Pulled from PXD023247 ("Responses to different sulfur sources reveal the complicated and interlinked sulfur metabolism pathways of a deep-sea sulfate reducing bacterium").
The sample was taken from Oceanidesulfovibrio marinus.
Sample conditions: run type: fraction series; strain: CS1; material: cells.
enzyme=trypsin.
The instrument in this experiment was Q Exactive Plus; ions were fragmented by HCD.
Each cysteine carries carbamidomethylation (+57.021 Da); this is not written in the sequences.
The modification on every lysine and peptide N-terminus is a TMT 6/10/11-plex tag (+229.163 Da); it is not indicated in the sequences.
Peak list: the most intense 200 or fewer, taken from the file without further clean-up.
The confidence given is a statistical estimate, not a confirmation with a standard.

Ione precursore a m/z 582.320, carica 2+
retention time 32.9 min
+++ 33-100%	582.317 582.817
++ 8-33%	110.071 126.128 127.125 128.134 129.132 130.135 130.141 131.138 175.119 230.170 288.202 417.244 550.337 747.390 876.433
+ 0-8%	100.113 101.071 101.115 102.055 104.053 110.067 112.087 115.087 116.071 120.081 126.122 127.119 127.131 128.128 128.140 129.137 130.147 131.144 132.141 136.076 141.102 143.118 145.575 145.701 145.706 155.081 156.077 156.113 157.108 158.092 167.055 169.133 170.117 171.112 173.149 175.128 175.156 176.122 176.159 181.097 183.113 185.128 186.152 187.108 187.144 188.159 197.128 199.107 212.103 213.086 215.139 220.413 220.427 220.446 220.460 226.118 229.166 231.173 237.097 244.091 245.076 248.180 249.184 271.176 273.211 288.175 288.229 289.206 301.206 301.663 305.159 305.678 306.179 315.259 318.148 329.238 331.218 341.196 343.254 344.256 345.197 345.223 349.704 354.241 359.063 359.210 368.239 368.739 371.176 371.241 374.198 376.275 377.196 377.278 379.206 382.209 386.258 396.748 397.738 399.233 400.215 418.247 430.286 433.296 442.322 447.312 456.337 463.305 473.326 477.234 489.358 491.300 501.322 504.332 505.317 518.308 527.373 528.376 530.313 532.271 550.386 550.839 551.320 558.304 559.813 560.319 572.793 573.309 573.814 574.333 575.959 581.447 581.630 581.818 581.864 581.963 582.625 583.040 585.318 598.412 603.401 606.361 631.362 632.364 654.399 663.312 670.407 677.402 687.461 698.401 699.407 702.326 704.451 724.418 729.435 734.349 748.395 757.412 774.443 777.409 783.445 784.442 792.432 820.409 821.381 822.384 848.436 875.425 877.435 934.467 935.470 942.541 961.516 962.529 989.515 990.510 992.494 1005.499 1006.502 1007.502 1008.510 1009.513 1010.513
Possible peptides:
1. LSAMDELR [high, 99%]
Calculated monoisotopic mass: 1162.6219 Da
Share of listed intensity explained: 69%
From protein: Phosphoenolpyruvate synthase (DQK91_06945, A0A6P1ZK04)
Protein's organism: Oceanidesulfovibrio marinus
Peptide ends: one end was not made by the enzyme
Residues the ladder does not order: none
What each peak is: 175.119 is y1, 288.202 is y2, 417.244 is y3, 532.271 is y4, 663.312 is y5, 734.349 is y6, 821.381 is y7, 343.254 is b1, 430.286 is b2, 501.322 is b3, 632.364 is b4, 747.390 is b5, 876.433 is b6, 989.515 is b7, 157.108 is y1-H2O, 158.092 is y1-NH3, 271.176 is y2-NH3, 399.233 is y3-H2O, 400.215 is y3-NH3, 315.259 is a1, 473.326 is a3, 848.436 is a6, 961.516 is a7, 573.309 is precursor-H2O 2+, 582.317 is precursor 2+, 245.076 is int DE, 102.055 is immonium E, 104.053 is immonium M, 112.087 is immonium R-NH3, 230.170 is cleaved tag, 126.122 is tag reporter, 126.128 is tag reporter, 127.119 is tag reporter, 127.125 is tag reporter, 127.131 is tag reporter, 128.128 is tag reporter, 128.134 is tag reporter, 128.140 is tag reporter, 129.132 is tag reporter, 129.137 is tag reporter, 130.135 is tag reporter, 130.141 is tag reporter, 130.147 is tag reporter, 131.138 is tag reporter, 131.144 is tag reporter, 132.141 is tag reporter iso1, 176.122 is y1 iso1, 231.173 is cleaved tag iso1, 289.206 is y2 iso1, 344.256 is b1 iso1, 418.247 is y3 iso1, 573.814 is precursor-H2O 2+ iso1, 582.817 is precursor 2+ iso1, 748.395 is b5 iso1, 822.384 is y7 iso1, 877.435 is b6 iso1